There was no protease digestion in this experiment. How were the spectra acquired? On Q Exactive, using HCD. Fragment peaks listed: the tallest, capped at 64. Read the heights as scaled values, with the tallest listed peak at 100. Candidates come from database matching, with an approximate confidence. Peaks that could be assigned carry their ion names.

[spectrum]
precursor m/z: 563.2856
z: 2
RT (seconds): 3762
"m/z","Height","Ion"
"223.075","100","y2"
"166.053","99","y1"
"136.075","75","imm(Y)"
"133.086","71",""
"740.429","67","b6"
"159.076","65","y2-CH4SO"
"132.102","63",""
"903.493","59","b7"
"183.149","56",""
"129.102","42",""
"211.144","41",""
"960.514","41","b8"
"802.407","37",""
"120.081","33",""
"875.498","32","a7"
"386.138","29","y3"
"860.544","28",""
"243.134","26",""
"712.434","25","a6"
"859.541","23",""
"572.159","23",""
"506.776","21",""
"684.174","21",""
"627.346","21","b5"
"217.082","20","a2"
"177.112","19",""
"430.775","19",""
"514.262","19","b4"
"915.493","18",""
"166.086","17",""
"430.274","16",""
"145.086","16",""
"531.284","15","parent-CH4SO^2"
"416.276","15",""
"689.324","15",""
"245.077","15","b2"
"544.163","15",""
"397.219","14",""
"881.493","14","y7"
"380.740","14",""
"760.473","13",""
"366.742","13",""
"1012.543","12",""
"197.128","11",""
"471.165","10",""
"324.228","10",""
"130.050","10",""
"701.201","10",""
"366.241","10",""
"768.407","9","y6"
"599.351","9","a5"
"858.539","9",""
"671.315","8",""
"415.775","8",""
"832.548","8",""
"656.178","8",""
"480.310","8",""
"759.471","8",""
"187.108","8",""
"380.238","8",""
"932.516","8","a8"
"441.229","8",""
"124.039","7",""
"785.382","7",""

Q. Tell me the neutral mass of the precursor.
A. 1124.557 Da, the result of (m/z minus 1.00728) times 2.

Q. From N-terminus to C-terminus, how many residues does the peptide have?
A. It has 9 residues.

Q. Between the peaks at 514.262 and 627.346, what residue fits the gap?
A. Gap 113.084: leucine or isoleucine (L/I), residue mass 113.084.

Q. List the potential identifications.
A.
1. DELRLLYGM[Oxidation] 0.99
Further peaks fit a co-eluting peptide: IPILYEHQL/2 at m/z 563.32, with 132.102 y1, 211.144 b2, 324.228 b3, 397.219 y3, 689.324 y5, 802.407 y6, 915.493 y7, 1012.543 y8